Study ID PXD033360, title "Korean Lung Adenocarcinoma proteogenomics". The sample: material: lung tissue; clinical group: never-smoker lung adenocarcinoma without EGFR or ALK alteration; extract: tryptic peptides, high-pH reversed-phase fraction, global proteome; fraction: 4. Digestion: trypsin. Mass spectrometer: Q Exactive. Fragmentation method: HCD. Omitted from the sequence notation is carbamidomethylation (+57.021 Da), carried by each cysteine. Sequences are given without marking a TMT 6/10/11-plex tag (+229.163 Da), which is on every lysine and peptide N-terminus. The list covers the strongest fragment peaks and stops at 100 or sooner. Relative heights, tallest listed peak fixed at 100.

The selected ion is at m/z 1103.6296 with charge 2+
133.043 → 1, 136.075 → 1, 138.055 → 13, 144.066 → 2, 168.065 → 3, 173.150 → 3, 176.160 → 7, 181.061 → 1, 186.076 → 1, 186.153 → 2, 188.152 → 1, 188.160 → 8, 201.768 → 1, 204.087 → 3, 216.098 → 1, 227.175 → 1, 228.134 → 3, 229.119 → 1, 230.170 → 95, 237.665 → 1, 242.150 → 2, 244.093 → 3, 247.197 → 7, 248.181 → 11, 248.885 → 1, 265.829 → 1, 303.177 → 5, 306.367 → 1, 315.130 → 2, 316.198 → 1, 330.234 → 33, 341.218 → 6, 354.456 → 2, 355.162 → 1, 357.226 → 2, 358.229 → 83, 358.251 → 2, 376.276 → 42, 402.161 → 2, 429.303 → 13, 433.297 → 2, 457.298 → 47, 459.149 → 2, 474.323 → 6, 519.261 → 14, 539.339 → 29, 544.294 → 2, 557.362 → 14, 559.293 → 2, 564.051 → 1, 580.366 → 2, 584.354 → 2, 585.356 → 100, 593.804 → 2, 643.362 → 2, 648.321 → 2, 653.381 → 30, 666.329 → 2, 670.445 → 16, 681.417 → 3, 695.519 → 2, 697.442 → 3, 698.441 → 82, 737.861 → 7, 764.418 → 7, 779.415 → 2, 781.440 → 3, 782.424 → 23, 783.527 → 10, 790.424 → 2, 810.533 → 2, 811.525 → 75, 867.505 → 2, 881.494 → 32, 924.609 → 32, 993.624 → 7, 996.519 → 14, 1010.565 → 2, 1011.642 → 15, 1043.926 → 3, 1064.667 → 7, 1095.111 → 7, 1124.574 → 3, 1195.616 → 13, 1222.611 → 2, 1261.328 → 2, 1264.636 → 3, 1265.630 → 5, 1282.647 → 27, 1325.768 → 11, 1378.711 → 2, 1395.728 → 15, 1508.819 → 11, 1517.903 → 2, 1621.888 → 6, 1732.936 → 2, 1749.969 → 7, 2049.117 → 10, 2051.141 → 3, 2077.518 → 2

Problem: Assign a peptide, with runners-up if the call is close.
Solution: QVQLLISAQDVENYK [high, 99%]

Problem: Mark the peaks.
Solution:
136.08  immonium Y
216.10  int QD-CO
227.18  int LL
228.13  int VQ
229.12  int VE
230.17  intact tag
242.15  int QL
244.09  int QD
315.13  int AQD
330.23  a1
341.22  int VQL
358.23  b1
376.28  y1
402.16  int SAQD
429.30  a2
457.30  b2
539.34  y2
557.36  a3
585.36  b3
653.38  y3
670.45  a4
681.42  b4-NH3
698.44  b4
764.42  y4-H2O
782.42  y4
783.53  a5
811.53  b5
881.49  y5
924.61  b6
993.62  b7-H2O
996.52  y6
1011.64  b7
1064.67  b8-H2O
1095.11  parent-NH3++
1124.57  y7
1195.62  y8
1264.64  y9-H2O
1265.63  y9-NH3
1282.65  y9
1325.77  b10
1378.71  y10-NH3
1395.73  y10
1508.82  y11
1621.89  y12
1732.94  y13-NH3
1749.97  y13

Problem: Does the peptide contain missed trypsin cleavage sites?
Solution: Missed cleavages: none.

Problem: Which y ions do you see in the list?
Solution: y1, y2, y3, y4, y5, y6, y7, y8, y9, y10, y11, y12 and y13.